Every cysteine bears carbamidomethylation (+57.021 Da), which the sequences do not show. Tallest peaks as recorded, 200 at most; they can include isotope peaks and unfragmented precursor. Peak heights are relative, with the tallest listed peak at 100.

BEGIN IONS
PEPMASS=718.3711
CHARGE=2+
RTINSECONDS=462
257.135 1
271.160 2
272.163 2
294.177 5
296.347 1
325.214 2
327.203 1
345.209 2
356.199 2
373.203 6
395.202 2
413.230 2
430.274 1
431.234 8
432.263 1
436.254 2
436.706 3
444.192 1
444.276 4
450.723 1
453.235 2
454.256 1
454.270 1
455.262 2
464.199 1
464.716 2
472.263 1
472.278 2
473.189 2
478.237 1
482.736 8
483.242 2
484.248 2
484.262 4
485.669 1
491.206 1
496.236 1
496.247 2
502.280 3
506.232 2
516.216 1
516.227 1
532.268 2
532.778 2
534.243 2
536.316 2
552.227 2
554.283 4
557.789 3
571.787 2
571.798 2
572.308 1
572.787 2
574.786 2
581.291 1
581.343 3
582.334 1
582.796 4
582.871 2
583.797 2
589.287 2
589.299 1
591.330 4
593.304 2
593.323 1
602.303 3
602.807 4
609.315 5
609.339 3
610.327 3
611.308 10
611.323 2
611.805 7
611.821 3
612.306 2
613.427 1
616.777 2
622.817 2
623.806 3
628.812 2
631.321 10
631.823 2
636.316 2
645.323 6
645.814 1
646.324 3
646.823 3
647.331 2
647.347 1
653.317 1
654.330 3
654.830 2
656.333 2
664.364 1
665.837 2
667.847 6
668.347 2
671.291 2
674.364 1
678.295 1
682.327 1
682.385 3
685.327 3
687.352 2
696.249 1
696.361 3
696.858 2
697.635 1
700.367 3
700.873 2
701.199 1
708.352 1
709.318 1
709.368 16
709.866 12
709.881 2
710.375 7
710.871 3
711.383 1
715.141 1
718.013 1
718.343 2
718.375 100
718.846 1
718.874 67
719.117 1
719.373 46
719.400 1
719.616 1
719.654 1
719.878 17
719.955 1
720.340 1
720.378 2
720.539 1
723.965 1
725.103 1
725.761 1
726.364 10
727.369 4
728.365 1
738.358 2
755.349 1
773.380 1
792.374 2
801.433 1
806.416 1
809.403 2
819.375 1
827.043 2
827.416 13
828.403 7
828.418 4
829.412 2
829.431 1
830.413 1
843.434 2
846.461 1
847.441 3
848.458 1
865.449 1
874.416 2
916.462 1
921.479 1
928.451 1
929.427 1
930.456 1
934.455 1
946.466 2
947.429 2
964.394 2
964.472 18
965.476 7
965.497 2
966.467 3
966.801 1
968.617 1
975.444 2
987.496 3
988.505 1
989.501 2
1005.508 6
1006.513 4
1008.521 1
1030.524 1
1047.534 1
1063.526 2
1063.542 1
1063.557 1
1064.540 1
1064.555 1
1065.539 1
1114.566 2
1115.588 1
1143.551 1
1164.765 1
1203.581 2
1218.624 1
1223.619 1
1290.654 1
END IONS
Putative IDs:
#1 TLGTVHTHSAHFK, probability 99%
Modifications: none
Elemental formula: C64H98N20O18
Monoisotopic mass: 1434.7368 Da
Precursor mass error: -6.4 ppm
Bond coverage: 12 of 12
Precursor neutral mass: 1434.728 Da
Termini: one end was not made by the enzyme
Explained peaks:
m/z 294.177: y2
m/z 431.234: y3
m/z 502.280: y4
m/z 589.299: y5
m/z 726.364: y6
m/z 827.416: y7
m/z 964.472: y8
m/z 482.736: y8^2+
m/z 1063.557: y9
m/z 532.268: y9^2+
m/z 582.796: y10^2+
m/z 611.308: y11^2+
m/z 667.847: y12^2+
m/z 272.163: b3
m/z 373.203: b4
m/z 472.278: b5
m/z 609.339: b6
m/z 847.441: b8
m/z 934.455: b9
m/z 1005.508: b10
m/z 571.787: b11^2+
m/z 645.323: b12^2+
m/z 413.230: y3-18
m/z 484.262: y4-18
m/z 708.352: y6-18
m/z 809.403: y7-18
m/z 946.466: y8-18
m/z 947.429: y8-17
m/z 1203.581: y11-18
m/z 602.303: y11-18^2+
m/z 602.807: y11-17^2+
m/z 454.270: b5-18
m/z 591.330: b6-18
m/z 916.462: b9-18
m/z 987.496: b10-18
m/z 636.316: b12-18^2+
m/z 581.343: a6
m/z 709.368: p-18^2+
m/z 718.375: p^2+
m/z 395.202: int GTVH
m/z 483.242: y8^2+ isotope
m/z 611.805: y11^2+ isotope
m/z 612.306: y11^2+ 2nd isotope
m/z 668.347: y12^2+ isotope
m/z 709.866: p-18^2+ isotope
m/z 718.874: p^2+ isotope
m/z 719.373: p^2+ 2nd isotope
m/z 727.369: y6 isotope
m/z 828.418: y7 isotope
m/z 965.476: y8 isotope
m/z 988.505: b10-18 isotope
m/z 1006.513: b10 isotope
m/z 1064.555: y9 isotope

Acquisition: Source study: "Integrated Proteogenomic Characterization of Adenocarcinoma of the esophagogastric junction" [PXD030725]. Taxon: Homo sapiens. Conditions of this sample: material: esophagogastric junction tissue. Proteins were digested with trypsin. Measurements were performed with autoflex as the instrument.